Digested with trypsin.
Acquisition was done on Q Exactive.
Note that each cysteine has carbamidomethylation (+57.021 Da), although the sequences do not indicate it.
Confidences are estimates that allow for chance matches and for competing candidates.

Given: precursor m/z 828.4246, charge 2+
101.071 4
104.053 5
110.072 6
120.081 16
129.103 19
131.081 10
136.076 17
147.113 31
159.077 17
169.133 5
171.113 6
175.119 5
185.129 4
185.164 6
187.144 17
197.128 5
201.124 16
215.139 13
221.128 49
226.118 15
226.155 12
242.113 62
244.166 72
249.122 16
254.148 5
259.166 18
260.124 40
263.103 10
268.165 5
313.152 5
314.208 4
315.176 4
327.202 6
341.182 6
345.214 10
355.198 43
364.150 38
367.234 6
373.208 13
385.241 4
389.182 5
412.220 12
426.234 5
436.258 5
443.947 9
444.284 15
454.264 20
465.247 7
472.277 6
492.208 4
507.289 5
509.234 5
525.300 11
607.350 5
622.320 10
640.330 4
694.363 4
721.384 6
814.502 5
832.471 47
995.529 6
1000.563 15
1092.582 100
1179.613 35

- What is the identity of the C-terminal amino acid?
  Arginine (R).

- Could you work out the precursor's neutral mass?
  With 1.00728 as the proton mass, (m/z − 1.00728) × 2 = 1654.835 Da.

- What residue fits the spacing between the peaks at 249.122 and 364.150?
  The gap comes to 115.028. The residue that fits is aspartate (D), residue mass 115.027.

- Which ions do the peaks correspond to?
  imm Q 101.071; imm F 120.081; imm Y 136.076; y1+ 175.119; a2+ 221.128; b2+ 249.122; b3+ 364.150; internal-YPQ 389.182; y4+ 444.284; y5+ 607.350; y7+ 832.471; y8+ 995.529; y9+ 1092.582; y10+ 1179.613

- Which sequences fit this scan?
  TFDLSPYPQYVGLR, probability 0.99
Likely co-fragmented peptide: SATIVAIGEGTLVSIPK (2+), giving y1+ 147.113; b2+ 159.077; y2+ 244.166; b3+ 260.124; b4+ 373.208; b5+ 472.277; y8+ 814.502; y10+ 1000.563